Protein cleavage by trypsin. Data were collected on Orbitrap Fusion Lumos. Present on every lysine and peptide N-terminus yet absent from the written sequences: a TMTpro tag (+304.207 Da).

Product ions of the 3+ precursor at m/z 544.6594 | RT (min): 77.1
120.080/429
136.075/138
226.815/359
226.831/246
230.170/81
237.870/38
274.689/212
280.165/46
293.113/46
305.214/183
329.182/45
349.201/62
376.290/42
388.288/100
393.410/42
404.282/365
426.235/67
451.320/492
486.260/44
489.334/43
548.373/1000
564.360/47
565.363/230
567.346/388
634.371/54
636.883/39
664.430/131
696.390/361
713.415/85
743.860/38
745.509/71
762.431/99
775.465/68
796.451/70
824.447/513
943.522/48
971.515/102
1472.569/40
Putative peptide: VYEQFLPK
Reliability: 99%
Elemental formula: C66[13C]14H124N12[15N]4O19; Theoretical neutral mass: 1630.9580 Da; Mass error: -1.0 ppm; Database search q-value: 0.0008; Observed mass: 1630.956 Da
Matched peaks: y2 = 548.373, b4 = 824.447, y1 = 451.320, imm(F) = 120.080, b2 = 567.346, b1 = 404.282, b3 = 696.390, y2++ = 274.689, whole tag = 305.214, imm(Y) = 136.075, b5 = 971.515, a4 = 796.451, a5 = 943.522, internal YE = 293.113, a1 = 376.290